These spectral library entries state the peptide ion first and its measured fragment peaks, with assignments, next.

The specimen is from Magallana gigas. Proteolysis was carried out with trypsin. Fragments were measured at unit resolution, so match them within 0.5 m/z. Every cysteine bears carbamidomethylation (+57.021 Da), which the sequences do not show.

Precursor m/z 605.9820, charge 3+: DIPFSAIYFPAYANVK
794.68,100% [y14 2+]
530.13,37%
687.86,29%
381.93,28% [y7 2+]
762.47,24% [y7]
565.15,22%
597.02,13%
679.44,10%
795.47,9%
826.42,9% [b15-H2O 2+]
455.40,9% [y8 2+]
594.35,8% [y5]
763.50,8% [y7 13C]
527.92,8%
725.45,8%
907.51,6% [b8]
201.14,6% [a2]
229.06,5% [b2]
1054.52,5% [b9]
536.99,5% [y9 2+]
680.56,5%
565.92,4%
729.21,4%
827.41,4%
786.59,4%
730.06,4%
785.81,4%
524.29,4%
413.72,4%
593.33,4% [y10 2+]
587.59,4%
750.29,4%
579.58,4%
726.44,3%
636.69,3%
588.36,3%
908.58,3% [b8 13C]
454.26,3% [b8 2+]
1055.51,3%
597.91,3%
745.77,3%
693.70,3%
736.66,3%
751.13,2%
665.45,2% [y6]
792.59,2%
744.55,2%
431.54,2%
850.63,2%
909.56,2%
351.28,2%
793.63,2%
569.91,2%
532.12,2%
426.09,2%
721.58,2%
741.54,2%
461.45,2%
414.40,2%
555.50,2%
560.40,2%
585.85,2%
842.00,2%
518.52,2%
549.10,2%
519.34,2%
860.41,2%
578.56,2%
1072.48,2%
836.18,1%
462.33,1%
701.63,1%
584.57,1%
543.36,1%
464.78,1%
765.50,1%
599.41,1%
890.54,1%
595.18,1% [y5 13C]
830.55,1%
650.43,1%
688.86,1%
758.71,1%
842.62,1%
629.66,1%
735.99,1%
567.50,1%
589.36,1%
655.58,1%
928.56,1%
590.20,1%
712.62,1%
382.88,1%
661.39,1%
777.59,1%
717.33,1%
672.80,1%
851.47,1%
493.41,1%
576.13,1%
Assignment confidence: confident

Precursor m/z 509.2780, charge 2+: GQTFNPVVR
500.41,100% [parent-H2O 2+]
850.44,10%
491.65,9%
832.47,9% [y7]
492.31,6%
731.41,6% [y6]
394.87,5%
474.27,4%
501.28,4%
584.35,4% [y5]
470.34,3% [y4]
425.82,3%
833.52,3% [y7 13C]
732.42,3% [y6 13C]
416.50,2%
675.35,2%
186.07,2%
788.48,2%
287.17,2% [b3]
169.08,2% [b2-NH3]
843.43,2% [b8]
201.09,2%
548.26,1% [b5]
546.34,1%
451.37,1%
229.15,1%
818.43,1%
585.41,1% [y5 13C]
497.55,1%
676.33,1%
Assignment confidence: confident

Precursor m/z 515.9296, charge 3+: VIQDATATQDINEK
658.50,100% [y12-H2O 2+]
504.41,22%
503.74,19%
649.65,19%
506.53,18%
618.34,16% [y5]
424.37,14% [y7 2+]
667.47,14% [y12 2+]
400.84,13% [b8 2+]
594.25,12% [y11-H2O 2+]
665.60,11%
213.16,11% [b2]
369.30,9%
746.40,9% [y6]
341.35,9% [b7-H2O 2+ or b3]
497.37,8%
455.74,8% [b9-H2O 2+]
390.26,8% [y3]
507.36,8%
459.95,7% [y8 2+]
498.40,7%
185.16,7% [a2]
650.35,7%
661.32,6%
628.34,6% [b6]
429.16,6%
370.36,6%
501.47,6%
466.18,6%
594.85,5%
758.39,5%
439.34,5%
386.47,5%
699.40,5% [b7]
578.68,4%
391.63,4%
660.33,4%
681.40,4% [b7-H2O]
847.36,4% [y7]
666.45,4%
527.27,3% [b5]
619.30,3% [y5 13C]
659.37,3%
700.54,3%
430.40,3%
480.37,3%
714.77,3%
373.72,3% [y6 2+]
747.40,3% [y6 13C]
483.30,2%
464.78,2% [b9 2+]
643.27,2%
499.32,2%
463.60,2%
509.50,2%
482.30,2%
610.27,2%
629.33,2% [b6 13C]
495.42,2%
579.36,2%
433.28,2%
477.04,2%
662.37,2%
385.40,2%
857.46,2%
762.57,2%
759.45,2%
272.22,2%
1043.49,2%
429.79,2%
456.51,2%
472.56,2%
757.41,2%
481.17,2%
587.54,2%
350.33,2%
502.73,2%
682.45,2% [b7-H2O 13C]
848.40,2% [y7 13C]
508.35,2%
493.53,1%
473.38,1%
187.15,1%
416.29,1%
715.44,1%
564.86,1%
585.39,1%
800.43,1%
419.38,1%
500.66,1%
255.12,1%
175.18,1%
273.26,1%
484.35,1%
694.52,1%
314.86,1%
569.69,1%
479.45,1%
627.06,1%
477.76,1%
Assignment confidence: confident

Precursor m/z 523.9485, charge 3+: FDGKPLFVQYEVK
654.59,100% [y11 2+]
712.12,48% [y12 2+]
666.37,38% [y5]
538.27,24% [y4]
655.40,23%
452.94,21% [b8 2+]
805.41,20% [b7]
403.26,18% [b7 2+]
765.43,18% [y6]
713.02,17%
667.42,16% [y5 13C]
383.46,16% [y6 2+]
517.71,14%
438.99,12%
507.35,12%
516.45,11%
263.17,10% [b2]
506.25,10%
663.00,10% [b11 2+]
457.24,10% [y7 2+]
508.43,9%
604.09,9%
389.53,9%
511.88,9%
235.17,9% [a2]
246.25,8% [y2]
806.44,8% [b7 13C]
515.53,8%
649.36,7%
623.34,7%
818.44,7%
430.20,7%
514.73,7%
217.10,7%
585.45,6%
228.27,6%
539.27,6% [y4 13C]
627.27,6%
766.49,6% [y6 13C]
646.53,5%
561.91,5%
904.54,5% [b8]
703.58,5%
819.50,5%
658.39,5% [b6]
604.98,5%
661.52,5%
512.65,5%
505.39,5%
489.34,5%
636.50,5%
656.05,4%
394.47,4%
648.42,4%
375.29,4% [y3]
586.41,4%
679.58,4%
448.34,4%
589.75,4%
333.90,4%
458.34,4%
659.44,3%
467.62,3%
503.37,3%
498.98,3%
498.06,3%
632.53,3%
229.19,3%
446.97,3%
668.45,3%
598.47,3%
444.03,3%
412.31,3%
555.21,3%
431.45,3%
502.64,3%
454.11,3%
694.02,3%
787.56,3%
650.22,3%
324.89,3%
663.99,3%
494.44,3%
582.57,3%
488.55,3%
581.81,3%
476.41,3%
705.38,3%
641.69,3%
645.66,3%
283.15,2%
719.41,2%
487.22,2%
340.34,2%
602.31,2%
707.49,2%
807.40,2%
577.25,2%
616.12,2%
380.87,2%
Assignment confidence: confident